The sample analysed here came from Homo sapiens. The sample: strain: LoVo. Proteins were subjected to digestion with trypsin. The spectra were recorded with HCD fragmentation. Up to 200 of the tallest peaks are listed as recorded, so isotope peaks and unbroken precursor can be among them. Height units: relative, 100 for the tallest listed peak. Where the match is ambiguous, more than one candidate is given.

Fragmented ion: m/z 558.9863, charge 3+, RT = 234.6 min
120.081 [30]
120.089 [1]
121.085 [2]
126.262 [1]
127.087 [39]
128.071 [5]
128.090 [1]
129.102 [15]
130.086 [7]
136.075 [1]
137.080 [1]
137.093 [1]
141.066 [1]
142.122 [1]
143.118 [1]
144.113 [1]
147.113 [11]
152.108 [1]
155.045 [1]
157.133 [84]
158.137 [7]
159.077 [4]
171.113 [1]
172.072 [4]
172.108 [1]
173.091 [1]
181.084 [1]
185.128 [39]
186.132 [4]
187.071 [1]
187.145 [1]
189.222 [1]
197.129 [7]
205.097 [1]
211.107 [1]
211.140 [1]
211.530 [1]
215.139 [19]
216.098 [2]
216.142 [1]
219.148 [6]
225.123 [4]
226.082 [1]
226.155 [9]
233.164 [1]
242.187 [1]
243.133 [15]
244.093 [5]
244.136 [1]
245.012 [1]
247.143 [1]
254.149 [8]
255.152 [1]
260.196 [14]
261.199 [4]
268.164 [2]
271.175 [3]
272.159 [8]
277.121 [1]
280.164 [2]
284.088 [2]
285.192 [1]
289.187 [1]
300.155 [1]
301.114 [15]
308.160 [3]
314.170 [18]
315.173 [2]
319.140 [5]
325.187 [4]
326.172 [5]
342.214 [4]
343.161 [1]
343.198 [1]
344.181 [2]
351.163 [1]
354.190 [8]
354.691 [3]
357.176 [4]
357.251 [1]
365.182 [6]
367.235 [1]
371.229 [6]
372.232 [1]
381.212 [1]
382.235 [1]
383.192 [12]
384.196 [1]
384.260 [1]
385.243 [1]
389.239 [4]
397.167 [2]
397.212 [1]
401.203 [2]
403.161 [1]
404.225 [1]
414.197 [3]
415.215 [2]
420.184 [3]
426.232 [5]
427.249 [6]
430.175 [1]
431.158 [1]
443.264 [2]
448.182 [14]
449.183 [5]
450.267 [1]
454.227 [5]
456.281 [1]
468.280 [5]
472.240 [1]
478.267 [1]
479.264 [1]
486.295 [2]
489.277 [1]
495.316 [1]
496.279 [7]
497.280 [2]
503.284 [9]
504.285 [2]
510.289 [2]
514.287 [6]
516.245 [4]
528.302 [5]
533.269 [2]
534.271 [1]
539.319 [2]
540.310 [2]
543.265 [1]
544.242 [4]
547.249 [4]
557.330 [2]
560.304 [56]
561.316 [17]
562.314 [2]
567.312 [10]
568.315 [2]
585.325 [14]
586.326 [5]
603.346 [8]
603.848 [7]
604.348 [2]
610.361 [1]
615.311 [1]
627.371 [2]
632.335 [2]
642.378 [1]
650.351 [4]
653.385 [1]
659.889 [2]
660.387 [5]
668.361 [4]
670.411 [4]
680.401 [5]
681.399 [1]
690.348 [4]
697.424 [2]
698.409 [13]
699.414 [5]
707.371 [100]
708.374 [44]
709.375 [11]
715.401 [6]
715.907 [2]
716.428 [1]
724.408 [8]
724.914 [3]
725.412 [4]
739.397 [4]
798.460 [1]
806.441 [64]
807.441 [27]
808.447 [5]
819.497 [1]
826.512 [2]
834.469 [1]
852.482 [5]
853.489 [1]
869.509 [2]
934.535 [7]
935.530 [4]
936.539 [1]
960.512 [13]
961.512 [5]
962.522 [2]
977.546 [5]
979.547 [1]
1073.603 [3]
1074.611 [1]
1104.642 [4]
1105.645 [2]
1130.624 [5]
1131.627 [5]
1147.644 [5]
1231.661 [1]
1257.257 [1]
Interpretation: ALELTGLK[+43.0058]VFGNEIK
Posterior probability: 0.99
Modifications: carbamylation on K8
Chemical formula: C76H127N19O23
Intensity explained: 69%
Protein: Nucleolin (NCL, P19338)
Position in protein: 363-377
Protein's organism: Homo sapiens
Precursor neutral mass: 1673.937 Da
Stretches of unproven order: A1-L2, L4-T5, F10-G11
Fragment ions: 147.113 is y1, 260.196 is y2, 389.239 is y3, 503.284 is y4, 707.371 is y6, 354.190 is y6^2+, 806.441 is y7, 977.546 is y8, 489.277 is y8^2+, 1147.644 is y10, 185.128 is b2, 314.170 is b3, 528.302 is b5, 585.325 is b6, 698.409 is b7, 869.509 is b8, 129.102 is y1-18, 130.086 is y1-17, 242.187 is y2-18, 371.229 is y3-18, 690.348 is y6-17, 960.512 is y8-17, 1073.603 is y9-17, 1130.624 is y10-17, 1231.661 is y11-17, 510.289 is b5-18, 567.312 is b6-18, 680.401 is b7-18, 852.482 is b8-17, 157.133 is a2, 557.330 is a6, 670.411 is a7, 141.066 is internal-TG-18, 143.118 is internal-GL-28, 159.077 is internal-TG, 171.113 is internal-GL, 172.072 is internal-GN, 187.145 is internal-LT-28, 197.129 is internal-LT-18, 205.097 is internal-FG, 215.139 is internal-LT, 216.098 is internal-NE-28, 219.148 is internal-VF-28, 225.123 is internal-LE-18, 226.082 is internal-NE-18, 243.133 is internal-LE, 244.093 is internal-NE, 247.143 is internal-VF, 254.149 is internal-LTG-18, 271.175 is internal-K[+43.0058]V, 272.159 is internal-LTG, 285.192 is internal-LK[+43.0058], 301.114 is internal-GNE, 319.140 is internal-FGN, 326.172 is internal-ELT-18, 342.214 is internal-GLK[+43.0058], 344.181 is internal-ELT, 357.176 is internal-NEI, 384.260 is internal-LK[+43.0058]V, 385.243 is internal-LTGL, 401.203 is internal-ELTG, 414.197 is internal-GNEI, 443.264 is internal-TGLK[+43.0058], 448.182 is internal-FGNE, 120.081 is immonium F, 121.085 is immonium F 13C, 158.137 is a2 13C, 186.132 is b2 13C, 216.142 is internal-LT 13C, 244.136 is internal-LE 13C, 255.152 is internal-LTG-18 13C, 261.199 is y2 13C, 315.173 is b3 13C, 354.691 is y6^2+ 13C, 372.232 is y3-18 13C, 449.183 is internal-FGNE 13C, 504.285 is y4 13C, 568.315 is b6-18 13C, 586.326 is b6 13C, 681.399 is b7-18 13C, 699.414 is b7 13C, 708.374 is y6 13C, 709.375 is y6 13C2, 807.441 is y7 13C, 808.447 is y7 13C2, 853.489 is b8-17 13C, 961.512 is y8-17 13C, 962.522 is y8-17 13C2, 1074.611 is y9-17 13C, 1131.627 is y10-17 13C